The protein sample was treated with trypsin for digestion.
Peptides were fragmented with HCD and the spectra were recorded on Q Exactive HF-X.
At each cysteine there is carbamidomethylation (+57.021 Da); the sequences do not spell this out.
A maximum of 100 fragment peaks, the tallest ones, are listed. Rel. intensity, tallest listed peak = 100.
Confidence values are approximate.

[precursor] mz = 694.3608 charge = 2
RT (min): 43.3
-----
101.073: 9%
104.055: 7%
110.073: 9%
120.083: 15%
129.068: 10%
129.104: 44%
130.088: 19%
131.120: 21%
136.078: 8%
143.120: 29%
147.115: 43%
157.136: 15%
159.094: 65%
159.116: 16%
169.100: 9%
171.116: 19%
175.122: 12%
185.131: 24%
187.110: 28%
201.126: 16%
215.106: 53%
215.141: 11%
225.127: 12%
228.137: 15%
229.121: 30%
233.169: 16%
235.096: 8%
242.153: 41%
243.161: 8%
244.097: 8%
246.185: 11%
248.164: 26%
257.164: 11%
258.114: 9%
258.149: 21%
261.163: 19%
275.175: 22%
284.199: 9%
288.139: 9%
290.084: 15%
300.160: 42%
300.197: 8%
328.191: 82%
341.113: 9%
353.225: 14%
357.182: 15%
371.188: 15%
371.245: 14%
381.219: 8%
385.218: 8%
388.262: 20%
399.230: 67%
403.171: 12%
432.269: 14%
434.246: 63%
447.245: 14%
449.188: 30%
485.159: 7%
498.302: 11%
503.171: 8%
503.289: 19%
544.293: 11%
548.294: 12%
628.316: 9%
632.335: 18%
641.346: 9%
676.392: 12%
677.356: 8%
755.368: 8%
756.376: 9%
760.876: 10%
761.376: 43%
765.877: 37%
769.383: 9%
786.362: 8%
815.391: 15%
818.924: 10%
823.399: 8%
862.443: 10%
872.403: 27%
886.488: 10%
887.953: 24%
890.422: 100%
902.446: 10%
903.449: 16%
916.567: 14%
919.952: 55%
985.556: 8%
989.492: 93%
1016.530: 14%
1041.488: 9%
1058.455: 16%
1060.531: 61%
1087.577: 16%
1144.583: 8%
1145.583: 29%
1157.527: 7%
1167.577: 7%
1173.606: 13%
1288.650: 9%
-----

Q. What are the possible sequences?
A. VDLAVEEEDIQK
Reliability: 0.99

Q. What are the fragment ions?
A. 101.073 imm Q, 129.104 y1-H2O, 130.088 y1-NH3, 147.115 y1, 187.110 a2, 215.106 b2, 257.164 y2-H2O, 258.149 y2-NH3, 275.175 y2, 284.199 int(LAV), 300.160 int(DLA), 300.197 a3, 328.191 b3, 357.182 int(DIQ), 381.219 b4-H2O, 388.262 y3, 399.230 b4, 498.302 b5, 503.171 int(EEED), 503.289 y4, 632.335 y5, 761.376 y6, 890.422 y7, 989.492 y8, 1060.531 y9, 1173.606 y10, 1288.650 y11

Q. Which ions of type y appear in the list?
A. y1, y2, y3, y4, y5, y6, y7, y8, y9, y10 and y11.